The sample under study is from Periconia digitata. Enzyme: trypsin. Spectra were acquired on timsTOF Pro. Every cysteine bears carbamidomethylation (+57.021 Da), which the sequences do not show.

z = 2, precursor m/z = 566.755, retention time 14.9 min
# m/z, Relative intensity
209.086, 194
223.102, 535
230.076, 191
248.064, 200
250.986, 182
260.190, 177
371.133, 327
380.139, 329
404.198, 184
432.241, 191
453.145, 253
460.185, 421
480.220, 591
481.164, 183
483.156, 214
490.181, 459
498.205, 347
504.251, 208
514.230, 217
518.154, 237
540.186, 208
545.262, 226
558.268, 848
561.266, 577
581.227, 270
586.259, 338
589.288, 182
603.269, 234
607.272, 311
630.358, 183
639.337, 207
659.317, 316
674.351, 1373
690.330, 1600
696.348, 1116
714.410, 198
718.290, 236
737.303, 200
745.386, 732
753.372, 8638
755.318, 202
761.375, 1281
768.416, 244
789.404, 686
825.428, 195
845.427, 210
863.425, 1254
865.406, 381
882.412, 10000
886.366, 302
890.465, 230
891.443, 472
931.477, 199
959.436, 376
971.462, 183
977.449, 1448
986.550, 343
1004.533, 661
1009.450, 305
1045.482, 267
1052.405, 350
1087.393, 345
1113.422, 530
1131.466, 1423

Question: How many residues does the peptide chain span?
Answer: The peptide is 10 residues long.

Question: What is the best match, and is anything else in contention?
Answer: SYEGGYTLDK [very strong, 99%]

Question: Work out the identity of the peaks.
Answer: 639.34 [y5], 696.35 [y6], 753.37 [y7], 882.41 [y8], 1045.48 [y9], 380.14 [b3], 865.41 [y8-NH3], 514.23 [y9-H2O++], 223.10 [a2]

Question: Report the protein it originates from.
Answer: SSD domain-containing protein (PDIGIT_LOCUS5064, A0A9W4XNZ5), residues 457 to 466.

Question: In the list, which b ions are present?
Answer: b3.